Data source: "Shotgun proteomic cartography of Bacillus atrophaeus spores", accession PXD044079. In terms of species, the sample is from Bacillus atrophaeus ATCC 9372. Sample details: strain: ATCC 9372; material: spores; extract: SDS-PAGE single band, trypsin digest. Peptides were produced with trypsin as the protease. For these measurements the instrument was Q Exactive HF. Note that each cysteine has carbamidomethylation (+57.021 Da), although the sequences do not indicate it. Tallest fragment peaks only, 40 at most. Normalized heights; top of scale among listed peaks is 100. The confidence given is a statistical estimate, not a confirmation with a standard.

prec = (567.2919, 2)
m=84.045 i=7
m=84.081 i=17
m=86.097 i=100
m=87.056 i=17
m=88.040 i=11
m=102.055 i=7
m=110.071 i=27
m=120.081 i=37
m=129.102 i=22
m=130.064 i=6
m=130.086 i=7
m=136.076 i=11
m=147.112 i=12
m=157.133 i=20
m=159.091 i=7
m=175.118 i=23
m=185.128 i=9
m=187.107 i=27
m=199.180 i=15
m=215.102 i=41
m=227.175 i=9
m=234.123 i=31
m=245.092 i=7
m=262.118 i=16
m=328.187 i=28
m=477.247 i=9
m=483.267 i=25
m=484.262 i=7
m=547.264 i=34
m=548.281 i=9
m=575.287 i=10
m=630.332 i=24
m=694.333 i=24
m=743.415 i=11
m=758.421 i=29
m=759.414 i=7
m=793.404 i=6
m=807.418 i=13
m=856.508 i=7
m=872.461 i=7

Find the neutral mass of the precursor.
1132.569 Da, the result of (m/z minus 1.00728) times 2.

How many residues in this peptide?
It has 11 residues.

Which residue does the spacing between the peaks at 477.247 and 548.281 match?
Gap of 71.034 observed, consistent with residue mass 71.037 for alanine (A).

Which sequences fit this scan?
NFNPLAAMAGK
Reliability: 99%

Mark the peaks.
imm(K-NH3) = 84.081 | imm(L/I) = 86.097 | a1 = 87.056 | imm(F) = 120.081 | y1-H2O = 129.102 | y1-NH3 = 130.086 | y1 = 147.112 | LA-CO internal = 157.133 | LA internal = 185.128 | y2-NH3 = 187.107 | a2 = 234.123 | b2-NH3 = 245.092 | b2 = 262.118 | y5 = 477.247 | y6 = 548.281 | y8 = 758.421 | y9 = 872.461

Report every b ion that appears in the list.
b2.

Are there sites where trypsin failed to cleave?
No.

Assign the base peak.
m/z 86.097 is identified as imm(L/I), representing the immonium ion of leucine or isoleucine.

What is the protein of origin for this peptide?
ScoA (BATR1942_17515, A0ABN3ZFS5), residues 175 to 185.